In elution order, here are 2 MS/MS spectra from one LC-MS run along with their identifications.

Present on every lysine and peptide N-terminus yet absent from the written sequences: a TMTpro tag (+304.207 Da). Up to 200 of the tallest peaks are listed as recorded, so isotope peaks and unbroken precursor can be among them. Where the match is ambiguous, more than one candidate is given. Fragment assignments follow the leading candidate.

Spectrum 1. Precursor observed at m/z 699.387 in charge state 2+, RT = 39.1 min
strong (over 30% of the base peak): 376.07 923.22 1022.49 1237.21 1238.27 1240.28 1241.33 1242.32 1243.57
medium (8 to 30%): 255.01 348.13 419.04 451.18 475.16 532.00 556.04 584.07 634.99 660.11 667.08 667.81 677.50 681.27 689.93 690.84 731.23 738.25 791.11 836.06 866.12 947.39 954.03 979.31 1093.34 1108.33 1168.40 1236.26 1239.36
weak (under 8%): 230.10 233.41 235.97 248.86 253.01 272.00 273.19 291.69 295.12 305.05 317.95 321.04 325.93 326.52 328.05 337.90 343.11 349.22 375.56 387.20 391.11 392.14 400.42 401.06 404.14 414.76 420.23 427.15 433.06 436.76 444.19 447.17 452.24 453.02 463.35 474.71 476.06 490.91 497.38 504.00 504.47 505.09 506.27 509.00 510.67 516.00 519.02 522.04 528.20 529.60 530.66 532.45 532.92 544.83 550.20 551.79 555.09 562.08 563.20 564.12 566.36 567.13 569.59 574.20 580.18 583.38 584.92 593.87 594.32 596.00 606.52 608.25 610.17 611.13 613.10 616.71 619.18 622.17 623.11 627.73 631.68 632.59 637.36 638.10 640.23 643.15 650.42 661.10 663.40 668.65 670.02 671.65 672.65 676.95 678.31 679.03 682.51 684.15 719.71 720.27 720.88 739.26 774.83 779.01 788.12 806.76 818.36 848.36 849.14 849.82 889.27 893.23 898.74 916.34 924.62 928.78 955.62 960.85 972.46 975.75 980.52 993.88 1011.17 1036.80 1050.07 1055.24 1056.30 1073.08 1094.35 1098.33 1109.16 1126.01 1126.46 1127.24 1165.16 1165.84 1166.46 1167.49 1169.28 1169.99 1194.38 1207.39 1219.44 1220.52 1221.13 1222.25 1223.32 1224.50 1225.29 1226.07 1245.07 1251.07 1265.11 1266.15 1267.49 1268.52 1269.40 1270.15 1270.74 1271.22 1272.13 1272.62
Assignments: 272.00 y2 +PR, 343.11 y3 +A, 444.19 y4 +T, 836.06 y8, 419.04 y8++, 923.22 y9 +S, 1022.49 y10 +V, 376.07 b1 +A, 475.16 b2 +V, 562.08 b3 +S, 619.18 b4 +G, 720.27 b5 +T, 791.11 b6 +A, 1126.46 b9 +YTA, 255.01 y2-NH3, 818.36 y8-H2O, 1108.33 b9-H2O, 348.13 a1, 447.17 a2, 476.06 b2 isotope, 563.20 b3 isotope, 1109.16 b9-H2O isotope
Sequence: AVSGTAYTAPR [99%]
Neutral mass: 1396.759 Da

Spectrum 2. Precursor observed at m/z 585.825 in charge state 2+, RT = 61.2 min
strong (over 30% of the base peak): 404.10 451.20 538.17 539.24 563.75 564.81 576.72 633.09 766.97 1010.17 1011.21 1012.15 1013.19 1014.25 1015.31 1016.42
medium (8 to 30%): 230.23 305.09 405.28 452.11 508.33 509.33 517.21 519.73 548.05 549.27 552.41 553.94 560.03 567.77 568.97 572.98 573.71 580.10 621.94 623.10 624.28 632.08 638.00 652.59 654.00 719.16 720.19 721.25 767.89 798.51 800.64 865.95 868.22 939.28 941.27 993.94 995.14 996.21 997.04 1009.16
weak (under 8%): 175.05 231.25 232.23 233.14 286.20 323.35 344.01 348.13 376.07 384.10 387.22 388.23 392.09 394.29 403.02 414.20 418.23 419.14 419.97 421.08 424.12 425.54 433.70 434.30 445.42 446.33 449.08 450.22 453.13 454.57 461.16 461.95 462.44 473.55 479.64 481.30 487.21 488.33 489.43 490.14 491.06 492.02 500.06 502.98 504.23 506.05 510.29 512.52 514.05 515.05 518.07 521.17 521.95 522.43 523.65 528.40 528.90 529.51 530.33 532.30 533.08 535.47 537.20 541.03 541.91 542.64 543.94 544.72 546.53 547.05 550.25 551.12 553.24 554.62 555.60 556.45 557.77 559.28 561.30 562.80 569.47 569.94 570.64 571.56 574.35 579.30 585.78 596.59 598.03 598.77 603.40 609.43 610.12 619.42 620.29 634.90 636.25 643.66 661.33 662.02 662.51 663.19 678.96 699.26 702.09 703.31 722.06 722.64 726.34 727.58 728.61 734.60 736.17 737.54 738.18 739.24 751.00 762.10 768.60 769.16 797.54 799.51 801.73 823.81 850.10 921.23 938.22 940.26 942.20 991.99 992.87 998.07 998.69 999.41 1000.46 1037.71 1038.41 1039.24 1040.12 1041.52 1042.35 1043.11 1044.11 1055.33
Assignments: 404.10 y4, 533.08 y5 +E, 632.08 y6 +V, 719.16 y7 +S, 539.24 b2 +FS, 638.00 b3 +V, 868.22 b5 +ET, 939.28 b6 +A, 996.21 b7 +G, 424.12 a1, 576.72 prec-H2O++, 405.28 y4 isotope, 720.19 y7 isotope, 940.26 b6 isotope, 997.04 b7 isotope
Sequence: FSVETAGR [99%]
Neutral mass: 1169.635 Da

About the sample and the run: The sample was taken from Bacillus phage SPO1. Proteins were proteolysed with trypsin. Which instrument and fragmentation? Orbitrap Eclipse and CID. MS2 resolution: low (0.5 m/z tolerance).